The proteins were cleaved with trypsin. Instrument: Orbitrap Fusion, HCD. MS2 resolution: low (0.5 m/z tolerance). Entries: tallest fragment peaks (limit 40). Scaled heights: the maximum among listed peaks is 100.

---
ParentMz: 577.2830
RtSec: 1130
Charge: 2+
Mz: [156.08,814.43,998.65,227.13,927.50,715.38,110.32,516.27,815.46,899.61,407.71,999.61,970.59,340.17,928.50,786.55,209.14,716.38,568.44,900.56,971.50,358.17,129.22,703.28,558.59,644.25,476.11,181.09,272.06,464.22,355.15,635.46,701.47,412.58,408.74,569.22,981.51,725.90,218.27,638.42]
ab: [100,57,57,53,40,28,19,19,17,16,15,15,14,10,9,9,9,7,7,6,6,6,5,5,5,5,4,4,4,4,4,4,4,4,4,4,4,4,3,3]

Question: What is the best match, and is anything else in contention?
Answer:
1. RDEDGAAVIAH - very high

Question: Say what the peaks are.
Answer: a1 at 129.22 | y1 at 156.08 | y2-H2O at 209.14 | y2 at 227.13 | b2 at 272.06 | y3 at 340.17 | b7 2+ at 358.17 | b8 2+ at 407.71 | b4 at 516.27 | precursor-H2O 2+ at 568.44 | y7 at 638.42 | b6 at 644.25 | b7 at 715.38 | b7 isotope at 716.38 | b8 at 814.43 | b8 isotope at 815.46 | b9 at 927.50 | b9 isotope at 928.50 | a10 at 970.59 | b10-NH3 at 981.51 | b10 at 998.65 | b10 isotope at 999.61

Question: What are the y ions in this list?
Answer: y1, y2, y3 and y7.

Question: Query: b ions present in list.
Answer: b2, b4, b6, b7, b8, b9 and b10.

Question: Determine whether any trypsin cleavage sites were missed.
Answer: Yes; the enzyme missed 1, after R1.

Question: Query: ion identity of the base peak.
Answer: The peak at m/z 156.08 is the ion y1, which here means the last residue (H), charge 1+.